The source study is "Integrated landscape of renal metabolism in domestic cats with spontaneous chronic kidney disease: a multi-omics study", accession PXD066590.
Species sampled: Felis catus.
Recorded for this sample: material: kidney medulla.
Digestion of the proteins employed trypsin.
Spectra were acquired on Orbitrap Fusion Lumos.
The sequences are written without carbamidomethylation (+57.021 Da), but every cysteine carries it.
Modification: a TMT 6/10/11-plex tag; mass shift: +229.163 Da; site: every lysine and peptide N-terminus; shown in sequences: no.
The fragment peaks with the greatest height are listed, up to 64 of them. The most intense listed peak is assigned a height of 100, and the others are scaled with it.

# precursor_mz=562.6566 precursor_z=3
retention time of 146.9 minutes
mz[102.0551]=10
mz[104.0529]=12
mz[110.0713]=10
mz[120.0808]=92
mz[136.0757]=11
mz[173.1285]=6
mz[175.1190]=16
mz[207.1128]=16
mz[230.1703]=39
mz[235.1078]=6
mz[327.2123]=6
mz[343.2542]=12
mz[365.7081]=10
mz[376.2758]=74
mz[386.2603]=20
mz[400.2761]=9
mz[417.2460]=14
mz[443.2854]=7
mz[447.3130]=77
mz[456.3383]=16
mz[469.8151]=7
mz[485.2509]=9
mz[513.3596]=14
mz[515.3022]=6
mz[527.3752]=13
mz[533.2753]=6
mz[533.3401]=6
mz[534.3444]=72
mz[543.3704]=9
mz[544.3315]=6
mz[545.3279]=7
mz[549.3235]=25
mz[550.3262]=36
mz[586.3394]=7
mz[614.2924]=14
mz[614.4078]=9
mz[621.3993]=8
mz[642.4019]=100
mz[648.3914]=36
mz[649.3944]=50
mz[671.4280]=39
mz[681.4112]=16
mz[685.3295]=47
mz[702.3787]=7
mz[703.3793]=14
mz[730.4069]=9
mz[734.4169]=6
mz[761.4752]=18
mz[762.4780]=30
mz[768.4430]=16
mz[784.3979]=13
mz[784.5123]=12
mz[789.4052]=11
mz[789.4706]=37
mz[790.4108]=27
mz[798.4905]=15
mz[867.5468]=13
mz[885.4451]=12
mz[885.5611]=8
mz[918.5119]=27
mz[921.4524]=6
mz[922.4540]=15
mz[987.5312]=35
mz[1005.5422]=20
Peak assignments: Imm-E at 102.0551, Imm-F at 120.0808, internal-SF-CO at 207.1128, cleaved tag at 230.1703, internal-SF at 235.1078, b1 at 343.2542, y1 at 376.2758, y2 at 447.3130, b2 at 456.3383, b3 at 527.3752, y3 at 534.3444, a4 at 614.4078, b4 at 642.4019, y4 at 681.4112, a5 at 761.4752, y5 at 768.4430, b5 at 789.4706, b6 at 918.5119, b7-H2O at 987.5312, b7 at 1005.5422
Match: LLADFESFSAK
Confidence: 99%
Formula: C73[13C]8H126N14[15N]2O22; Calculated mass: 1684.9442 Da; Precursor error: +2.3 ppm; Protein match: Peroxisomal 2,4-dienoyl-CoA reductase [(3E)-enoyl-CoA-producing] (DECR2, A0ABI7WN30); Protein positions: 258-268; Organism: Felis catus; Measured neutral mass: 1684.948 Da; Order taken from the database: none